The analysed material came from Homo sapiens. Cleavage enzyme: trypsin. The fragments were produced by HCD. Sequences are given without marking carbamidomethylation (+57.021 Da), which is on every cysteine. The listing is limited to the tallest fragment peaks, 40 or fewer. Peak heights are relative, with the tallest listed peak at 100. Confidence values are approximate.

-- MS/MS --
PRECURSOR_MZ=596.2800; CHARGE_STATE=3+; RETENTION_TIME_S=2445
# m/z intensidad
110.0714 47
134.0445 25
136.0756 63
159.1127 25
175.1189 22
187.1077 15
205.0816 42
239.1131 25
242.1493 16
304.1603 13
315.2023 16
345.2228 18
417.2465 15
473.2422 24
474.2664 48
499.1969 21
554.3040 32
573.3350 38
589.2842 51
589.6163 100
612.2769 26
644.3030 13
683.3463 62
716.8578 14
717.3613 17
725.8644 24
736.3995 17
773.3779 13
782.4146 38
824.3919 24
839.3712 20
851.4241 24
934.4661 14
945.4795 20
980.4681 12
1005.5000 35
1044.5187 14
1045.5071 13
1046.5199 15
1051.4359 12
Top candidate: HTEMIQ(deam)TYVEHIER (65%); HTEMIQTYVEHIER isolated at M+1 (20%)
From protein: C-Jun-amino-terminal kinase-interacting protein 3 (MAPK8IP3, Q9UPT6)
Taxon: Homo sapiens
Observed mass: 1785.818 Da
Assignments (top candidate): y1 at 175.1189, y2 at 304.1603, y3 at 417.2465, y4 at 554.3040, y5 at 683.3463, y6 at 782.4146, y7 at 945.4795, y7^2+ at 473.2422, y8 at 1046.5199, b2 at 239.1131, b4 at 499.1969, b5 at 612.2769, imm. H at 110.0714, imm. Y at 136.0756